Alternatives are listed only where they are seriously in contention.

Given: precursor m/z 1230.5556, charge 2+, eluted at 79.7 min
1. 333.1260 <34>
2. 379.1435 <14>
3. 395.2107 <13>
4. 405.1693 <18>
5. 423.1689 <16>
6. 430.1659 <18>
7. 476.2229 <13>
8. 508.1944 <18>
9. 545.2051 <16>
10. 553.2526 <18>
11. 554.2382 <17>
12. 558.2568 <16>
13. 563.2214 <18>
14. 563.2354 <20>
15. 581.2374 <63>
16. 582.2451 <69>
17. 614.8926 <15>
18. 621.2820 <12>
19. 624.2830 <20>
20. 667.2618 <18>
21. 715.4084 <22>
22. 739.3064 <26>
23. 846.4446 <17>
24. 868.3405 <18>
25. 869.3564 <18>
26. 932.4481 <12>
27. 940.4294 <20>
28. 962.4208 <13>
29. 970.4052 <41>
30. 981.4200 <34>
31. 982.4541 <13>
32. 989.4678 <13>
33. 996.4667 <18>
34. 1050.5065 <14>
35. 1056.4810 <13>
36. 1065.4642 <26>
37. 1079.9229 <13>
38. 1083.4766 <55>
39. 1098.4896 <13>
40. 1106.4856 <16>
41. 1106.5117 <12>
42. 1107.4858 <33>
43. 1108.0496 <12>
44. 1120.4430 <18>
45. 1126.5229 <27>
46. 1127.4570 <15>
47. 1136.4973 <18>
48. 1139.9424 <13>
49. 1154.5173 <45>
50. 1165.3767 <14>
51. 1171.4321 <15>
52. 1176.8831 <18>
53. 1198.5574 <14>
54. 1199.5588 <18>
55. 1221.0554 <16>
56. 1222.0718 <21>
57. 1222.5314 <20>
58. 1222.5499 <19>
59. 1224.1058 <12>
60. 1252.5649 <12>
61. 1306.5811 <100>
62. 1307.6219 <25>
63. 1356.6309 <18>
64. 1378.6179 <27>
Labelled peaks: [(395.2107, "y3"), (624.2830, "y5"), (739.3064, "y6"), (868.3405, "y7"), (981.4200, "y8"), (1306.5811, "y11"), (940.4294, "y16++"), (1106.4856, "y19++"), (423.1689, "b3"), (581.2374, "b5"), (970.4052, "b8"), (1083.4766, "b9"), (1154.5173, "b10"), (982.4541, "y17-NH3++"), (563.2214, "b5-H2O"), (1065.4642, "b9-H2O"), (1136.4973, "b10-H2O"), (1126.5229, "a10"), (379.1435, "internal FC[Propionamide]G")]
Peptide candidates:
1) TFC[Propionamide]GTPEYLAPEVLEDNDYGR [very strong]
PTMs: propionamide on C3 | Elemental formula: C108H158N26O38S | Precursor mass error: +0.6 ppm | Bond coverage: 11 of 20 | Neutral mass: 2459.097 Da | Residues whose order the peaks leave open: T1-F2, G4-T5, P6-Y8, P11-V13, N17-D18, Y19-R21

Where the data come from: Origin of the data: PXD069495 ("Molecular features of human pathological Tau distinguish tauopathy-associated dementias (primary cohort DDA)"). Sampled organism(s): Homo sapiens. Experimental condition: material: cerebral cortex; clinical group: chronic traumatic encephalopathy; extract: sarkosyl-insoluble fraction. enzyme=trypsin. These spectra were measured on timsTOF Pro.